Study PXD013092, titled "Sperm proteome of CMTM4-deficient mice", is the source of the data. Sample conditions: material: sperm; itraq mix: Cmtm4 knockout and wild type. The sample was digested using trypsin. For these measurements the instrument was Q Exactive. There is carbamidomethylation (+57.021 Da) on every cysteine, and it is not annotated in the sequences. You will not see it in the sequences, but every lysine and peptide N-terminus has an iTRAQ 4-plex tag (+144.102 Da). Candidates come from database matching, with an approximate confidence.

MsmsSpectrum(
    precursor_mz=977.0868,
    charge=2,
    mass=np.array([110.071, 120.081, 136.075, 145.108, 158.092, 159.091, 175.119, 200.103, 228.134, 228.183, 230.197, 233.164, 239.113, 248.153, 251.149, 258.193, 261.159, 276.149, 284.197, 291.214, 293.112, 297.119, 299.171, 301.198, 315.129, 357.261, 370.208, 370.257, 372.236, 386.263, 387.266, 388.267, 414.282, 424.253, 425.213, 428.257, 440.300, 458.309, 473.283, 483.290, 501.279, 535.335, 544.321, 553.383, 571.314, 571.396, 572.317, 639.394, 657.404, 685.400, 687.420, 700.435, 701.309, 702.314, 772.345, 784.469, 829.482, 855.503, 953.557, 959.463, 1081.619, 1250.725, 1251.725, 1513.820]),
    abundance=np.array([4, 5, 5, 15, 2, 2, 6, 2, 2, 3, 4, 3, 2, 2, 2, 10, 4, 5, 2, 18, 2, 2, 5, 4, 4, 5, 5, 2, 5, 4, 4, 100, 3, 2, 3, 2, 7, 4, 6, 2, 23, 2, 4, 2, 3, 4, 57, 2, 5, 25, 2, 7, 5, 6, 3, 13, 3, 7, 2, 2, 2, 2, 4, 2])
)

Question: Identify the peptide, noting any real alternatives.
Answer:
#1 INEAIVAVQAIIADPK (prob. 0.99)

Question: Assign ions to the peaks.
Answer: 145.108 cleaved tag, 200.103 internal QA, 228.134 internal VQ, 230.197 a1+, 258.193 b1+, 284.197 internal AIV, 291.214 y1+, 297.119 internal NEA-H2O, 299.171 internal AVQ, 315.129 internal NEA, 370.208 internal AVQA, 370.257 y2-H2O+, 372.236 b2+, 388.267 y2+, 473.283 a3+, 501.279 b3+, 544.321 a4+, 572.317 b4+, 657.404 a5+, 685.400 b5+, 687.420 y5+, 784.469 b6+, 855.503 b7+